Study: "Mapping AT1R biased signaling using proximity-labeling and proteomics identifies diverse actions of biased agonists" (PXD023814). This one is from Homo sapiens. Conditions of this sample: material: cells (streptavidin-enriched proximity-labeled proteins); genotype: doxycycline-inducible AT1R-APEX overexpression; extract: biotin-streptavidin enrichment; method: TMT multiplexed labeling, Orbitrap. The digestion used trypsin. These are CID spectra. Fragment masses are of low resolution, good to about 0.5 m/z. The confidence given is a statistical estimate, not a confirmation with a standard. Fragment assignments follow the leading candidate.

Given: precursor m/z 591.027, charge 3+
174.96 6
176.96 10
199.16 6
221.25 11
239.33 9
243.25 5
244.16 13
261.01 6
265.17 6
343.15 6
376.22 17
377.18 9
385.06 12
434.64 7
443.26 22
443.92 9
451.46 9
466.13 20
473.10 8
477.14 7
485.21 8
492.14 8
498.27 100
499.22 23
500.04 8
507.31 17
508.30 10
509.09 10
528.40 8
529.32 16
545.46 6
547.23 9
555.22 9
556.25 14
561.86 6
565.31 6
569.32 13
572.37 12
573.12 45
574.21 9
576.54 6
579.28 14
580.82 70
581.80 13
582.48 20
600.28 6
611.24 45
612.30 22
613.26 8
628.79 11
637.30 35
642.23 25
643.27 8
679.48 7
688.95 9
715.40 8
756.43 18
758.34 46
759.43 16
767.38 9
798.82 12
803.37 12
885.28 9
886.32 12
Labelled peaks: 498.27 = y4+, 580.82 = b8++, 758.34 = y6+, 611.24 = y5+, 637.30 = b9++, 642.23 = b4+, 499.22 = y4+ isotope, 443.26 = b6++, 612.30 = y5+ isotope, 756.43 = b5+, 507.31 = b7++, 759.43 = y6+ isotope, 529.32 = b3+, 798.82 = b12++, 886.32 = y7+, 443.92 = y7++, 885.28 = b6+, 643.27 = b4+ isotope, 565.31 = y9++, 174.96 = y1+
Putative peptide: [TMT6plex]-VSLLNEQFLPLIR
Match confidence: confident
PTMs: a TMT 6/10/11-plex tag on the N-terminus; Formula: C80[13C]4H140N19[15N]O21; Calculated mass: 1770.0606 Da; Explained intensity: 53%; From protein: HEAT repeat-containing protein 1 (HEATR1, Q9H583); Precursor neutral mass: 1770.059 Da